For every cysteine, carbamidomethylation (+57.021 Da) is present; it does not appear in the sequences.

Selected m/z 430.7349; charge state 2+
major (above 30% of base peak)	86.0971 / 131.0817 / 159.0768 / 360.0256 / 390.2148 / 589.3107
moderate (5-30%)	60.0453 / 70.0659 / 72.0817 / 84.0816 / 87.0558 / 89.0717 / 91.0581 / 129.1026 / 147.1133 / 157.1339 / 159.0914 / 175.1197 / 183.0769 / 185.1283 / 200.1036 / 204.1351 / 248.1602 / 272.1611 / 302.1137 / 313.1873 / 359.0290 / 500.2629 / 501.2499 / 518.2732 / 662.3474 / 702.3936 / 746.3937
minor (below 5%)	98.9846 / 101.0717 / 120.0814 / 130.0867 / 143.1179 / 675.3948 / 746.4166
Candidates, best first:
1) SALAQWGK: high, 99%
Modifications: none; Theoretical neutral mass: 859.4552 Da; Order not fixed by the main ion series: S1-A2
Peak identities: 60.0453 [a1], 84.0816 [imm K-NH3], 86.0971 [imm L/I], 101.0717 [imm Q], 129.1026 [y1-H2O], 130.0867 [y1-NH3], 131.0817 [a2], 147.1133 [y1], 157.1339 [int. AL-CO], 159.0768 [b2], 159.0914 [imm W], 185.1283 [int. AL], 200.1036 [int. AQ], 204.1351 [y2], 272.1611 [b3], 313.1873 [int. LAQ], 390.2148 [y3], 500.2629 [y4-H2O], 501.2499 [y4-NH3], 518.2732 [y4], 589.3107 [y5], 702.3936 [y6]

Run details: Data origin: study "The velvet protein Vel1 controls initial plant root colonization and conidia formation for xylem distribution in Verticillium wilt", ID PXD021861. The material is from Verticillium dahliae JR2. Experimental condition: strain: JR2; material: mycelium; medium: potato dextrose medium; time: 72 h growth; extract: GFP-Trap affinity pull-down. The peptides come from proteins digested with trypsin. Which instrument? Q Exactive HF. Fragment peaks have been charge-reduced to 1+ wherever their charge could be determined.